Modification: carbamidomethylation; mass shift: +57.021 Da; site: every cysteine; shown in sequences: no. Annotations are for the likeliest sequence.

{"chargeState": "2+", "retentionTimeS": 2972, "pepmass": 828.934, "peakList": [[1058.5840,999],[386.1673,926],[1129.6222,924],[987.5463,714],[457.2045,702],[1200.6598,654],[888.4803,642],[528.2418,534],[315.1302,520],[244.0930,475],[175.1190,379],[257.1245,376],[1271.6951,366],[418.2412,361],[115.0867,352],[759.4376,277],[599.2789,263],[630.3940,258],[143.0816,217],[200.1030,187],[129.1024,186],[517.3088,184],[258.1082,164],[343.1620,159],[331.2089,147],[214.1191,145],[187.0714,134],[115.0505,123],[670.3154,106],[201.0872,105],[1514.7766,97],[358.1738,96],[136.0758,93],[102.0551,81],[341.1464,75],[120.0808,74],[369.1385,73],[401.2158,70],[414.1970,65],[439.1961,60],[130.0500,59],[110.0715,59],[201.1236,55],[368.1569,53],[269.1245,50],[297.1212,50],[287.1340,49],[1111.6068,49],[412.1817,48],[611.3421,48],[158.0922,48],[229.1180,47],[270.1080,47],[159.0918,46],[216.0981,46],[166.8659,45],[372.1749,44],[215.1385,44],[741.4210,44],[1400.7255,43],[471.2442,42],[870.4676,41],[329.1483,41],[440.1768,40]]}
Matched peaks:
1058.58  y10
386.17  b4
1129.62  y11
987.55  y9
457.20  b5
1200.66  y12
888.48  y8
528.24  b6
315.13  int GGEA
244.09  int GGE
175.12  y1
257.12  b3
1271.70  y13
418.24  y4
115.09  a1
759.44  y7
599.28  b7
630.39  y6
143.08  b1
200.10  b2
517.31  y5
258.11  int GEA
343.16  int EAAA
331.21  y3
214.12  int AAA
187.07  int GE
115.05  int GG
670.32  b8
201.09  int EA
1514.78  y16
358.17  a4
102.06  E immonium
401.22  y4-17
439.20  b5-18
201.12  int VE-28
368.16  b4-18
1111.61  y11-18
158.09  y1-17
229.12  int VE
372.17  int EEL
741.42  y7-18
471.24  int VEEL
870.47  y8-18
329.15  int GEAA
Top candidate: [+43.0058]-VGGEAAAAVEELVSGVR
Estimated confidence: 99%
Next best: none found
Calculated mass: 1655.8479 Da | Matched intensity: 91% | Backbone bonds with an ion: 15 of 16 | Source protein: CDKN2AIP N-terminal-like protein (CDKN2AIPNL, Q96HQ2) | Residues: 2-18 | Species: Homo sapiens | Measured neutral mass: 1655.853 Da | Order taken from the database: G15-V16

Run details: organism=Homo sapiens. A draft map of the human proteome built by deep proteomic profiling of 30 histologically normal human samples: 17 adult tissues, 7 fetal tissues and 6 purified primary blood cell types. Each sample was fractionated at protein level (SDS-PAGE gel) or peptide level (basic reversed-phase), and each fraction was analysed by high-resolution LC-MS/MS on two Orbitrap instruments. Recorded for this sample: clinical group: histologically normal; time: fetal; material: ovary; extract: basic reversed-phase peptide fractionation; method: basic reversed-phase fractionation, LTQ Orbitrap Velos; fraction: 22. Proteins were digested with trypsin. Fragmentation used: HCD.